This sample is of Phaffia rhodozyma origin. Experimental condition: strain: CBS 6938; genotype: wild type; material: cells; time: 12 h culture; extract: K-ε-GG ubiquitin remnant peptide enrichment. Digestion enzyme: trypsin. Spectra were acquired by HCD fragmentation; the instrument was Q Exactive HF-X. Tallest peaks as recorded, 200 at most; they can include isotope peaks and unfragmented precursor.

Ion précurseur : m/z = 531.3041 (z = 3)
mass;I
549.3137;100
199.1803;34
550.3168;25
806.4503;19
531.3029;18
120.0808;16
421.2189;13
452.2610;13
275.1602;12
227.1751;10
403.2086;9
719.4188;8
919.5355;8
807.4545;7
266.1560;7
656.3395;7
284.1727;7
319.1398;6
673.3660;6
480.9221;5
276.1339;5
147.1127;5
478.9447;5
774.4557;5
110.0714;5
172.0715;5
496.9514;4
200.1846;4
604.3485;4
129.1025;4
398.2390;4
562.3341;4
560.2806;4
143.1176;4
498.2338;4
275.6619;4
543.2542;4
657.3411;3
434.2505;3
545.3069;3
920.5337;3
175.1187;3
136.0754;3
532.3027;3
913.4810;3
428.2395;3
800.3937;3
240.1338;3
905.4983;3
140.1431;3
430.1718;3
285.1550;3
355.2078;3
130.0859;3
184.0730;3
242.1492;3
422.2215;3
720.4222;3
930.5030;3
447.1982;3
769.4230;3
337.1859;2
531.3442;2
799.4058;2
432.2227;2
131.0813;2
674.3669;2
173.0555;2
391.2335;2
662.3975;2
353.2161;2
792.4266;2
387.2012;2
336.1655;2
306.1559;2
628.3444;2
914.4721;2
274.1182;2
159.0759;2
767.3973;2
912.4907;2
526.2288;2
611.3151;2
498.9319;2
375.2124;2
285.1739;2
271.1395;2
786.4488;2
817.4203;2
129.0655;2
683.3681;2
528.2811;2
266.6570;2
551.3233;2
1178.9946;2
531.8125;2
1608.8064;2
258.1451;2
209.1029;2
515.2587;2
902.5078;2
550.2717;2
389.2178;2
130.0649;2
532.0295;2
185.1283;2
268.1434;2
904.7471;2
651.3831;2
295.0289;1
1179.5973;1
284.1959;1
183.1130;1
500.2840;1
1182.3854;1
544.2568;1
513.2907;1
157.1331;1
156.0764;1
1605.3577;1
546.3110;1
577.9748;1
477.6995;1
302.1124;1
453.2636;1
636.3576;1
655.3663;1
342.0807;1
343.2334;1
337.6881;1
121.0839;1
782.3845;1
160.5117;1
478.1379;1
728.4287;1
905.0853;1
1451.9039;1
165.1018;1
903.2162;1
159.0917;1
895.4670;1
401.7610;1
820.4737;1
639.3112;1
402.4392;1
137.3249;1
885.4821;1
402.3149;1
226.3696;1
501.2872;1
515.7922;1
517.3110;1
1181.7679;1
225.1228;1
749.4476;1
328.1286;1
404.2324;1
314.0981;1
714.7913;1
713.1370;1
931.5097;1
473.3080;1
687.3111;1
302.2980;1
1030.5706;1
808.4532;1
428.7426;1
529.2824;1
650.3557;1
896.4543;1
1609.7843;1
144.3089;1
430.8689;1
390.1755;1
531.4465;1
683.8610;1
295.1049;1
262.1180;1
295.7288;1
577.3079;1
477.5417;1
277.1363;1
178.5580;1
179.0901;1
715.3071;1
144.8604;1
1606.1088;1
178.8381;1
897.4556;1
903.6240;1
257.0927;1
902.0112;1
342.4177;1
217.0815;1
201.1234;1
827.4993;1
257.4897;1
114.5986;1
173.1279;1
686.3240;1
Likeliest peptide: LLGNFQLSGIPPAHK (99%)
Molecular formula: C74H118N20O19
Precursor error: +1.4 ppm
Matched intensity: 63%
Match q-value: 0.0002
Protein match: Iron-sulfur cluster biogenesis chaperone, mitochondrial (A0A0F7SJ87)
Residues: 454-468
Neutral mass: 1590.890 Da
Residues whose order the peaks leave open: none
Ion assignments: 147.1127 -> y1, 284.1727 -> y2, 355.2078 -> y3, 452.2610 -> y4, 549.3137 -> y5, 275.1602 -> y5^2, 662.3975 -> y6, 719.4188 -> y7, 806.4503 -> y8, 919.5355 -> y9, 683.3681 -> y13^2, 227.1751 -> b2, 284.1959 -> b3, 398.2390 -> b4, 545.3069 -> b5, 673.3660 -> b6, 786.4488 -> b7, 930.5030 -> b9, 129.1025 -> y1-H2O, 130.0859 -> y1-NH3, 434.2505 -> y4-H2O, 902.5078 -> y9-NH3, 1030.5706 -> y10-NH3, 515.7922 -> y10-NH3^2, 528.2811 -> b5-NH3, 656.3395 -> b6-NH3, 769.4230 -> b7-NH3, 912.4907 -> b9-H2O, 913.4810 -> b9-NH3, 199.1803 -> a2, 517.3110 -> a5, 531.3029 -> precursor^3, 172.0715 -> int. GN, 173.1279 -> int. LS-CO, 183.1130 -> int. LS-H2O, 201.1234 -> int. LS, 209.1029 -> int. AH, 240.1338 -> int. LSG-H2O, 242.1492 -> int. QL, 258.1451 -> int. LSG, 262.1180 -> int. NF, 276.1339 -> int. FQ, 285.1550 -> int. LGN, 306.1559 -> int. PAH, 319.1398 -> int. GNF, 389.2178 -> int. FQL, 390.1755 -> int. NFQ, 403.2086 -> int. PPAH, 432.2227 -> int. LGNF, 447.1982 -> int. GNFQ, 110.0714 -> imm H, 120.0808 -> imm F, 121.0839 -> imm F+i, 200.1846 -> a2+i, 275.6619 -> y5^2+i, 277.1363 -> int. FQ+i, 285.1739 -> y2+i, 453.2636 -> y4+i, 529.2824 -> b5-NH3+i, 546.3110 -> b5+i, 550.3168 -> y5+i, 551.3233 -> y5+2i, 657.3411 -> b6-NH3+i, 674.3669 -> b6+i, 720.4222 -> y7+i, 807.4545 -> y8+i, 808.4532 -> y8+2i, 920.5337 -> y9+i, 931.5097 -> b9+i
Further peaks fit a co-eluting peptide: SAMGIMGGLVK, charge 2, m/z 532.29; its peaks: 159.0759 -> b2, 473.3080 -> y5, 604.3485 -> y6, 774.4557 -> y8, 905.4983 -> y9